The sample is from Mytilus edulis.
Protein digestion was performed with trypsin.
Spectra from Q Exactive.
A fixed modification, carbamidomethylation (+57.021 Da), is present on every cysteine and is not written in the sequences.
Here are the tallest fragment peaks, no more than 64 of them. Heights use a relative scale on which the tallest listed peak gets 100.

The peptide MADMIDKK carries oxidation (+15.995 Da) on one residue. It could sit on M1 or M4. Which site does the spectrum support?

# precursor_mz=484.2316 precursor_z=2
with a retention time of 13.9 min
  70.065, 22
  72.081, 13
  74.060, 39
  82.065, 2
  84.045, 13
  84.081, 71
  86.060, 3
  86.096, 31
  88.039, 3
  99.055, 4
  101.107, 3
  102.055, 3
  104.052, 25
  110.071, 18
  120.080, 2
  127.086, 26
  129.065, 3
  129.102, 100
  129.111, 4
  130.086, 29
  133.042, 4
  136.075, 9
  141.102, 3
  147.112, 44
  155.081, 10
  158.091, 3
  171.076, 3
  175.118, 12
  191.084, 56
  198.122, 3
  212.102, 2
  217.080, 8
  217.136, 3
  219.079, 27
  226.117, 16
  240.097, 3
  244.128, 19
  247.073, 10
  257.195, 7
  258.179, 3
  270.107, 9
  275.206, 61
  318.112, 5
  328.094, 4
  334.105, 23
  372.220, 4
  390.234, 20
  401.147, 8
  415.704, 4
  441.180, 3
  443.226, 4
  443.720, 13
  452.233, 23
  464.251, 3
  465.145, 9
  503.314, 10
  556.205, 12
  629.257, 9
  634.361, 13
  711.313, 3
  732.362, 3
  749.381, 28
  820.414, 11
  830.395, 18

What is seen for b2 at 219.079, b3 at 334.105 and y6 at 749.381 fits M1 and does not fit M4. M1 is the modified position, so the peptide reads M(ox)ADMIDKK.

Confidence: 99%
Assignments: 84.081 = K-NH3 immonium, 86.096 = L/I immonium, 88.039 = D immonium, 101.107 = K immonium, 104.052 = M immonium, 129.102 = y1-H2O, 130.086 = y1-NH3, 147.112 = y1, 155.081 = b2-CH4SO, 191.084 = a2, 219.079 = b2, 244.128 = DK internal, 247.073 = DM internal, 257.195 = y2-H2O, 258.179 = y2-NH3, 270.107 = b3-CH4SO, 275.206 = y2, 318.112 = ADM internal, 334.105 = b3, 372.220 = y3-H2O, 390.234 = y3, 401.147 = b4-CH4SO, 452.233 = p-CH4SO²⁺, 465.145 = b4, 503.314 = y4, 629.257 = b6-CH4SO, 634.361 = y5, 732.362 = y6-NH3, 749.381 = y6, 820.414 = y7